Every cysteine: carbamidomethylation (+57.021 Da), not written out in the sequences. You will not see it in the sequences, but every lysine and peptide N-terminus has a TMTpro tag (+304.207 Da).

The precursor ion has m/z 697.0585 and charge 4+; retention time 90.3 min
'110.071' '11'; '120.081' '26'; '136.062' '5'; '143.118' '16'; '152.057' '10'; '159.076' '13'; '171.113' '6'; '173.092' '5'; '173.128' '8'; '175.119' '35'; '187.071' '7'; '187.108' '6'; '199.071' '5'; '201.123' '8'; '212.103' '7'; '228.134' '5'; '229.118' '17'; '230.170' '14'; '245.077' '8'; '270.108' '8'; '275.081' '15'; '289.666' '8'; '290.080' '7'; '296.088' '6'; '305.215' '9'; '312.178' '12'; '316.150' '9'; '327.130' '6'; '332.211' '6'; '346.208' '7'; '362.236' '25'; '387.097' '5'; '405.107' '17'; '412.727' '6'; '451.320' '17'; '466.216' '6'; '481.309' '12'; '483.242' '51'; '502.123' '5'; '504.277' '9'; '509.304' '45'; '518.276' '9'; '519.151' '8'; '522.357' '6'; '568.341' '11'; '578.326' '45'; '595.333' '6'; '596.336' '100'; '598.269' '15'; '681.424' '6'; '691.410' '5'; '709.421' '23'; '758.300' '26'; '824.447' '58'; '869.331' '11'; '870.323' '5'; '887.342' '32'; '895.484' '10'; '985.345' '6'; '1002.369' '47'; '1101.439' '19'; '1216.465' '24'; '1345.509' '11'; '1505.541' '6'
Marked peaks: Imm-H = 110.071, Imm-F = 120.081, int(GL-28) = 143.118, int(TG) = 159.076, int(GL) = 171.113, int(AT) = 173.092, int(SL-28) = 173.128, y_1 = 175.119, int(DA) = 187.071, int(SL) = 201.123, int(LN) = 228.134, int(LD) = 229.118, int(ED) = 245.077, int(NC) = 275.081, int(CE) = 290.080, tag ion = 305.215, y_2 = 312.178, int(SLD) = 316.150, b_1 = 362.236, int(CED-18) = 387.097, int(CED) = 405.107, y_4-17 = 466.216, a_2 = 481.309, y_4 = 483.242, b_2 = 509.304, int(NCED) = 519.151, a_3 = 568.341, b_3-18 = 578.326, b_3 = 596.336, y_5 = 598.269, a_4 = 681.424, b_4-18 = 691.410, b_4 = 709.421, y_6 = 758.300, b_5 = 824.447, y_7-18 = 869.331, y_7-17 = 870.323, y_7 = 887.342, b_6 = 895.484, y_8-17 = 985.345, y_8 = 1002.369, y_9 = 1101.439, y_10 = 1216.465, y_11 = 1345.509, y_12 = 1505.541
Match: GFSLDATGLNCEDVDECDGNHR (99%)
Mass error: +0.3 ppm; Share of listed intensity explained: 85%; Protein match: Fibrillin-2 (FBN2, P35556); Position in protein: 2602-2623; Protein's organism: Homo sapiens; Order not fixed by the main ion series: T7-N10, G19-N20

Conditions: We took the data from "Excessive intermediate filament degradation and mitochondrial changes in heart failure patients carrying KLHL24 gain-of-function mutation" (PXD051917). Organism of origin: Homo sapiens. Enzyme: trypsin. The mass spectrometer used was Orbitrap Exploris 480, with HCD as the fragmentation method.